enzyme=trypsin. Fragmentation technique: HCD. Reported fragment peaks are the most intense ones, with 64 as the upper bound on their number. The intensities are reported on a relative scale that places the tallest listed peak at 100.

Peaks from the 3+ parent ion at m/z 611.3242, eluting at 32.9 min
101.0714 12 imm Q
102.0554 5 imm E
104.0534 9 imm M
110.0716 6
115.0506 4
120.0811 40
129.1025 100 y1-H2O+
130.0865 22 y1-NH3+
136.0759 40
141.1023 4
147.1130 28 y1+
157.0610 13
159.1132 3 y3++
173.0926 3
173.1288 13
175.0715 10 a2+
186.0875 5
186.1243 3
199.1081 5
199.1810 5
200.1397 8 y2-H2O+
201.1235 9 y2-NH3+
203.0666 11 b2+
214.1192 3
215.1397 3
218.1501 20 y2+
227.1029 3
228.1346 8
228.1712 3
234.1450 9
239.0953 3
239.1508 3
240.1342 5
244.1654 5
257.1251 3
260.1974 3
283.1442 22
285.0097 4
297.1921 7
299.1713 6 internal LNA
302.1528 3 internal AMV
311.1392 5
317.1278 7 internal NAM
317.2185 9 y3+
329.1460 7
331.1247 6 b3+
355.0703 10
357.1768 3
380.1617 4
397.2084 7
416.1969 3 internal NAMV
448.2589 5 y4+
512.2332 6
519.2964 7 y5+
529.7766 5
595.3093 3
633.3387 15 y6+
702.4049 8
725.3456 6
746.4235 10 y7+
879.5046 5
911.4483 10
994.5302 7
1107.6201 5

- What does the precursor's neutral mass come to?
  Neutral mass: 1830.951 Da; formula: (m/z − 1.00728) × 3.

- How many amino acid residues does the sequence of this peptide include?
  Number of residues: 16.

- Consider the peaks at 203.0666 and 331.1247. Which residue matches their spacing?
  gap=128.0581; residue=glutamine (Q); residue mass=128.0586

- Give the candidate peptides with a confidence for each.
  SDQQKKEELLNAMVAK (confidence 99%)

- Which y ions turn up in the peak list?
  y1, y2, y3, y4, y5, y6 and y7.